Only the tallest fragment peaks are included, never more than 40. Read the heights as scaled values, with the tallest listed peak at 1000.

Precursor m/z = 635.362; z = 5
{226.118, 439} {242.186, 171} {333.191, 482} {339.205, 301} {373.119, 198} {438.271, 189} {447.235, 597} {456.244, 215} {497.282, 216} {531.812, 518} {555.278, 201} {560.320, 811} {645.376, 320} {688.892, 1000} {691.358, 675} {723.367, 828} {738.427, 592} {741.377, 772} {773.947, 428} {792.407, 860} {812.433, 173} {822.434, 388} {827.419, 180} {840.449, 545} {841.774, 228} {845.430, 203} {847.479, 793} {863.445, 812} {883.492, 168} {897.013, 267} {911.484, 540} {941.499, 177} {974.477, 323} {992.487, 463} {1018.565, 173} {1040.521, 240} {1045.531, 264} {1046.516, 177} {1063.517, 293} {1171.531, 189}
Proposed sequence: AQVLLK(cam)PC(cam)DIGKVFAVSGGLPLAQRPPQR - unlikely or AQVLLKPC(cam)DIGK(cam)VFAVSGGLPLAQRPPQR - unlikely
The site of the modification is ambiguous.
Marked peaks under the best match:
{226.118, 439} [n/a] {242.186, 171} [n/a] {333.191, 482} [n/a] {339.205, 301} [n/a] {373.119, 198} [int. PC(cam)D] {438.271, 189} [n/a] {447.235, 597} [n/a] {456.244, 215} [n/a] {497.282, 216} [y(4)] {531.812, 518} [y(9)²⁺] {555.278, 201} [n/a] {560.320, 811} [n/a] {645.376, 320} [y(12)²⁺] {688.892, 1000} [y(13)²⁺] {691.358, 675} [n/a] {723.367, 828} [n/a] {738.427, 592} [y(14)²⁺] {741.377, 772} [n/a] {773.947, 428} [y(15)²⁺] {792.407, 860} [n/a] {812.433, 173} [n/a] {822.434, 388} [n/a] {827.419, 180} [n/a] {840.449, 545} [n/a] {841.774, 228} [n/a] {845.430, 203} [n/a] {847.479, 793} [y(16)²⁺] {863.445, 812} [n/a] {883.492, 168} [y(24)³⁺] {897.013, 267} [y(17)²⁺] {911.484, 540} [n/a] {941.499, 177} [n/a] {974.477, 323} [n/a] {992.487, 463} [n/a] {1018.565, 173} [n/a] {1040.521, 240} [n/a] {1045.531, 264} [n/a] {1046.516, 177} [n/a] {1063.517, 293} [n/a] {1171.531, 189} [n/a]

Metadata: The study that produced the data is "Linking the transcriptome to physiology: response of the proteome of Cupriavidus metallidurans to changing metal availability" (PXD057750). Species: Cupriavidus metallidurans CH34. Conditions of this sample: medium: Tris-buffered mineral salt medium with sodium gluconate. Digestion of the proteins employed trypsin. Spectra were recorded on Orbitrap Exploris 480 using HCD fragmentation.